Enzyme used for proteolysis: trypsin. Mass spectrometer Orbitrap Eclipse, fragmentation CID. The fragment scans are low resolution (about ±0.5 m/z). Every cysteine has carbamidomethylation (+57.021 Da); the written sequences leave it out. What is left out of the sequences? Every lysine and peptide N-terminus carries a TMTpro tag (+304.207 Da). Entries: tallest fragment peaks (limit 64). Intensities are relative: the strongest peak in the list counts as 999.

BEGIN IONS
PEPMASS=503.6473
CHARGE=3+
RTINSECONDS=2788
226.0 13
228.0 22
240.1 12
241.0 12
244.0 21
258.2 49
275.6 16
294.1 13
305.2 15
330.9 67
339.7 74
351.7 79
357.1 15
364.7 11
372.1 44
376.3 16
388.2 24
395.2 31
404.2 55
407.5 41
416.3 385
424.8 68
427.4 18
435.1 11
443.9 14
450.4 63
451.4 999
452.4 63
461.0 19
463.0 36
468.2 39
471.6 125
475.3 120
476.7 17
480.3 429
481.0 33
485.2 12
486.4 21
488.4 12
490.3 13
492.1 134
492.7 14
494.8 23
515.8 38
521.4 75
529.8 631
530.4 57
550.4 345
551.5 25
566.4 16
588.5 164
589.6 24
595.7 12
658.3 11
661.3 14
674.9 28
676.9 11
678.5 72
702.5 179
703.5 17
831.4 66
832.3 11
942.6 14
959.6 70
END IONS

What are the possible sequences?
EVQGLQVK
Probability: 0.85

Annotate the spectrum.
{"451.4": "y(1)", "550.4": "y(2)", "678.5": "y(3)", "424.8": "y(5)++", "416.3": "b(5)++", "959.6": "b(6)", "480.3": "b(6)++", "529.8": "b(7)++", "471.6": "b(6)-H2O++", "452.4": "y(1) iso1", "551.5": "y(2) iso1"}

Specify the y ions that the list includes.
y1, y2, y3 and y5.